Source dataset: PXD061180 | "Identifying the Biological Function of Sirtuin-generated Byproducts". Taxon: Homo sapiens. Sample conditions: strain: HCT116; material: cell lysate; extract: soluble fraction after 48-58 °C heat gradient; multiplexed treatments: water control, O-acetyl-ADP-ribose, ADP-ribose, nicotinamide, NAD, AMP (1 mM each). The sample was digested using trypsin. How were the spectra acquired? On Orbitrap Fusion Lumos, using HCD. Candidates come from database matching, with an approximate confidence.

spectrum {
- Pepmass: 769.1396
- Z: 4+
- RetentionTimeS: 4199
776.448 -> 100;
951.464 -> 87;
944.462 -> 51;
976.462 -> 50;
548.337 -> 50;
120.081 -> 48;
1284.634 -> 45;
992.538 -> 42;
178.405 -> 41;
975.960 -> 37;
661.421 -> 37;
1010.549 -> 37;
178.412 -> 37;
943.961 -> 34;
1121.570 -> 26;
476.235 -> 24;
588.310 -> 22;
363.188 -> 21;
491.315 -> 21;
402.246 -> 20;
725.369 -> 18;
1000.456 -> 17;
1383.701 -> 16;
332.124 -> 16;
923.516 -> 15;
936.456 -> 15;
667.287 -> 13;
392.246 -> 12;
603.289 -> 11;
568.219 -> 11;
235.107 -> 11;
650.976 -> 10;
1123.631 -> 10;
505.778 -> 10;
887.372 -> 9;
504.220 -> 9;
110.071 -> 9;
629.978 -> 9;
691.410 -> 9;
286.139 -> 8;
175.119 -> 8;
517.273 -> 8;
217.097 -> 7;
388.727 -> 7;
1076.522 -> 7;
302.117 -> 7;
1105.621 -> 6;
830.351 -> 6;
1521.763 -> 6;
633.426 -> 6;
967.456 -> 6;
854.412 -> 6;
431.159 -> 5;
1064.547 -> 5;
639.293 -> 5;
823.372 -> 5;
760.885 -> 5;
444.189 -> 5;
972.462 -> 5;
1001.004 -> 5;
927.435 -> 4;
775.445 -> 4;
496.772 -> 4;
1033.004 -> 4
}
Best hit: [TMTpro]-SVGLDFSLPGM[Oxidation]EHVYGIPEHADNLR
Probability: 90%
Also possible: [TMTpro]-SVGLDFSLP[Oxidation]GMEHVYGIPEHADNLR (confidence 5%)
Monoisotopic mass: 3072.5300 Da
Precursor error: -0.2 ppm
Source protein: Neutral alpha-glucosidase AB (GANAB, Q14697)
Protein's organism: Homo sapiens
Measured neutral mass: 3072.529 Da
Residues whose order the peaks leave open: G10-E12, N23-L24
Ions assigned, assuming the first:
110.071  Imm-H
120.081  Imm-F
175.119  y1
217.097  internal FS-H2O
235.107  internal FS
286.139  internal GLD
302.117  internal PGM[Oxidation]
363.188  y6²⁺
392.246  b1
402.246  y3
431.159  internal PGM[Oxidation]E
476.235  y8²⁺
491.315  b2
517.273  y4
548.337  b3
568.219  internal PGM[Oxidation]EH
588.310  y5
633.426  a4
650.976  y17³⁺
661.421  b4
667.287  internal PGM[Oxidation]EHV
725.369  y6
760.885  y13²⁺
776.448  b5
854.412  y7
923.516  b6
927.435  y16²⁺
943.961  y17-CH4SO²⁺
944.462  y17-CH4SO²⁺ iso1
951.464  y8
975.960  y17²⁺
976.462  y17²⁺ iso1
992.538  b7-H2O
1010.549  b7
1064.547  y9
1105.621  b8-H2O
1121.570  y10
1123.631  b8
1284.634  y11
1383.701  y12